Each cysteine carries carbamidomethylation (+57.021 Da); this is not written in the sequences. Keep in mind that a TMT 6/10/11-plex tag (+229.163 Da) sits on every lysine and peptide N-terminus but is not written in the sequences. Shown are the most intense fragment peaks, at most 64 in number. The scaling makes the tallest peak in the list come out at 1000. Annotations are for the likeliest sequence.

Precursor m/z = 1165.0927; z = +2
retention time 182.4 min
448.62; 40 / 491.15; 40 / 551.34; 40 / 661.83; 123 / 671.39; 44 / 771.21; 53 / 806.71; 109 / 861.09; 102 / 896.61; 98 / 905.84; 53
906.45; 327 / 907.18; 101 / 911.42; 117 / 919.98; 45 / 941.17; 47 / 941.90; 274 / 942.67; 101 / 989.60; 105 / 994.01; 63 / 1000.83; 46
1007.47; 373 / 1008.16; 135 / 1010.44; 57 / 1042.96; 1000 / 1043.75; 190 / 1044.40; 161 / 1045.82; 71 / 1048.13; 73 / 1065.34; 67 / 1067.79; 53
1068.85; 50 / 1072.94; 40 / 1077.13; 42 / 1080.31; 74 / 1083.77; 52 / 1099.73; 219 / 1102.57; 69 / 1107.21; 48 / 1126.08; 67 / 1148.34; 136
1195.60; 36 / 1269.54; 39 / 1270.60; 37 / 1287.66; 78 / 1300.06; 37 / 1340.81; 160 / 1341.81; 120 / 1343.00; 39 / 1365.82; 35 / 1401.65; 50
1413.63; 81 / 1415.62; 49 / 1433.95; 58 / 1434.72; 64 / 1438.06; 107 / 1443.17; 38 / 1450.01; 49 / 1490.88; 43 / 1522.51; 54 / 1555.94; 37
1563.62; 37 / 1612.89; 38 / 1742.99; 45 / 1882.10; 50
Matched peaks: 989.60 = y10+, 1433.95 = y14+, 896.61 = b6+, 1340.81 = b10+, 1882.10 = b16+, 1341.81 = b10+ 13C
Peptide: GFGYIEFPTVEAAQAAMALN
How sure: leaning
Alternative assignments: -

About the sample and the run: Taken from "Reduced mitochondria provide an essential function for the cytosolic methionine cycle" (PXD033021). The sample was sourced from Paratrimastix pyriformis. Sample conditions: material: cells; tmt channels: differential centrifugation subcellular fractions (LOPIT). Proteins were subjected to digestion with trypsin. The mass spectrometer used was Orbitrap Fusion, with CID as the fragmentation method. The fragment scans are low resolution (about ±0.5 m/z).